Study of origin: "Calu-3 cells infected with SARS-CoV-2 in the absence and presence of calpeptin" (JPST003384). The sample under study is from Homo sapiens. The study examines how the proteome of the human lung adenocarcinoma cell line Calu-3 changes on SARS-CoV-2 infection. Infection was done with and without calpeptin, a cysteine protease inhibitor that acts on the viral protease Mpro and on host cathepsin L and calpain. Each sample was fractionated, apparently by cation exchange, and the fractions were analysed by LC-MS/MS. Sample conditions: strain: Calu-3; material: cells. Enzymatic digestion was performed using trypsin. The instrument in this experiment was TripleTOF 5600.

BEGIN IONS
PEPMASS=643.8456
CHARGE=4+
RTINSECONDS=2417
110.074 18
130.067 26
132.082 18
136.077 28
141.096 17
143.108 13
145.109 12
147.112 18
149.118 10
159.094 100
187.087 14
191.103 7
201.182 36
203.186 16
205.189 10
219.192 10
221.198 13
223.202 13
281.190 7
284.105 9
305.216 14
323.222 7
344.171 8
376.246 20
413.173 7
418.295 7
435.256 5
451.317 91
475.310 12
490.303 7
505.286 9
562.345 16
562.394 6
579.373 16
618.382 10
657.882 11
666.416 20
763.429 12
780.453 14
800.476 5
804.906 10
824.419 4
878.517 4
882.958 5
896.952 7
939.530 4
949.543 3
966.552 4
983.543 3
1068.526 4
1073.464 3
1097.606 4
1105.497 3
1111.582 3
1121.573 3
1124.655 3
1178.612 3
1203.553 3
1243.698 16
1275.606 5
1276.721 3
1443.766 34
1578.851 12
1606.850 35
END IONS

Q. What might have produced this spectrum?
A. [iTRAQ8plex]-AVTELGRPDAEYWNSQK[iTRAQ8plex] (99%)

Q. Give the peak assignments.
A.
m/z 136.077: Y immonium
m/z 159.094: W immonium
m/z 376.246: b1
m/z 451.317: y1
m/z 475.310: b2
m/z 562.345: y2-NH3
m/z 579.373: y2
m/z 657.882: b10++
m/z 666.416: y3
m/z 763.429: y4-NH3
m/z 780.453: y4
m/z 800.476: b5-H2O
m/z 896.952: b13++
m/z 1111.582: y6-H2O
m/z 1243.698: b9
m/z 1443.766: b11
m/z 1606.850: b12

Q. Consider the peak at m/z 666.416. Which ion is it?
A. For m/z 666.416, the assignment is y3: the last 3 residues (SQK), charge 1+.

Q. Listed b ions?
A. b1, b2, b9, b10, b11, b12 and b13.